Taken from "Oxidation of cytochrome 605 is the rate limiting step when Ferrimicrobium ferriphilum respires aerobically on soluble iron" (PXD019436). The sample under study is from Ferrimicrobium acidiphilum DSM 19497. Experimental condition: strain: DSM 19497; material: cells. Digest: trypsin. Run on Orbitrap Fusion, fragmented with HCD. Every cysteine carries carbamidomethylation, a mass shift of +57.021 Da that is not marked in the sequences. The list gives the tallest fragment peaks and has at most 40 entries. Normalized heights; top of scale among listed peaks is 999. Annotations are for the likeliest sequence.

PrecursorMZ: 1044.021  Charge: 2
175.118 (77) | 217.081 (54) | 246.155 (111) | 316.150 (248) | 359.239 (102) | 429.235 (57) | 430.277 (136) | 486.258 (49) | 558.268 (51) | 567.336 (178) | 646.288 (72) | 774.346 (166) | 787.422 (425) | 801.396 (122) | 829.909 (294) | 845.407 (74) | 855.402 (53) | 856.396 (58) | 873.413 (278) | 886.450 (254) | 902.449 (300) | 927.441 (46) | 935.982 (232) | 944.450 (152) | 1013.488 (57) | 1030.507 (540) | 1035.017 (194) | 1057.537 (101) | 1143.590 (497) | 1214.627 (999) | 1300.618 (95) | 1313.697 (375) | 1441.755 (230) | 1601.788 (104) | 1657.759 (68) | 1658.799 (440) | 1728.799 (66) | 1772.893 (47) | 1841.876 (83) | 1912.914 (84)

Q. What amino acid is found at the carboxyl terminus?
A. Arginine [R].

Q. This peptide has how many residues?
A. It has 19 residues.

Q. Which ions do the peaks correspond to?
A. 175.118: y1, 217.081: b2, 246.155: y2, 316.150: b3, 359.239: y3, 429.235: b4, 430.277: y4, 486.258: b5, 567.336: y5, 646.288: b6, 774.346: b7, 787.422: y7, 801.396: y14++, 829.909: y15++, 855.402: b8-H2O, 873.413: b8, 886.450: y16++, 902.449: y8, 935.982: y17++, 944.450: b9, 1013.488: y9-NH3, 1030.507: y9, 1035.017: precursor-H2O++, 1057.537: b10, 1143.590: y10, 1214.627: y11, 1300.618: b12, 1313.697: y12, 1441.755: y13, 1601.788: y14, 1657.759: b15, 1658.799: y15, 1728.799: b16, 1841.876: b17, 1912.914: b18

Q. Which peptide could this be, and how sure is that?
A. TDVLGCQVALQDGYHALAR (prob. 0.99)